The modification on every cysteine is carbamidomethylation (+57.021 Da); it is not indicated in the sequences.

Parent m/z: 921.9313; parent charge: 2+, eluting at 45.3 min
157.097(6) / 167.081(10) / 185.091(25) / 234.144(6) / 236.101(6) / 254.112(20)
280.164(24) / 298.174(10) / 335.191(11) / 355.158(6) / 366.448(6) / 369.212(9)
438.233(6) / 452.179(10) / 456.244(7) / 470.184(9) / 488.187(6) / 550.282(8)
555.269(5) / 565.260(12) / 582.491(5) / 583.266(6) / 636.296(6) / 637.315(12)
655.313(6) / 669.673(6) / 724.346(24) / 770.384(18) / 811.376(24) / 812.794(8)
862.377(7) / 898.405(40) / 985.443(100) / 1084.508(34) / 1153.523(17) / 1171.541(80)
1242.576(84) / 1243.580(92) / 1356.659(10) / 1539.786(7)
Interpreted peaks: 157.097 = int. SP-CO, 167.081 = int. SP-H2O, 185.091 = int. SP, 234.144 = y_2, 280.164 = int. PSI-H2O, 298.174 = int. PSI, 335.191 = y_3, 369.212 = int. PSIA, 456.244 = int. PSIAS, 470.184 = b_5-H2O, 550.282 = y_5, 583.266 = b_6-H2O, 637.315 = y_6, 724.346 = y_7, 770.384 = y_16^2, 811.376 = y_8, 898.405 = y_9, 985.443 = y_10, 1084.508 = y_11, 1153.523 = y_12-H2O, 1171.541 = y_12, 1242.576 = y_13, 1243.580 = y_13 M+1
Interpretation: ESSPSIASVSSSSSSQTSK 99%
Formula: C72H123N21O35
Calculated monoisotopic mass: 1841.8490 Da
Mass error: -0.5 ppm
Bonds covered: 12 of 18
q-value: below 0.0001
Neutral mass: 1841.848 Da
Residues the ladder does not order: E1-S3, P4-I6, S15-Q16, S18-K19

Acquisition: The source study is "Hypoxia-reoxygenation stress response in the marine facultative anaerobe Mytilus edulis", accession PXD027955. The sample derives from Mytilus edulis. Sample conditions: material: digestive gland mitochondria; extract: phosphoprotein enrichment; treatment: hypoxia-reoxygenation (10 min anoxia, 15 min reoxygenation). Digestion: trypsin. The spectra were recorded on Q Exactive.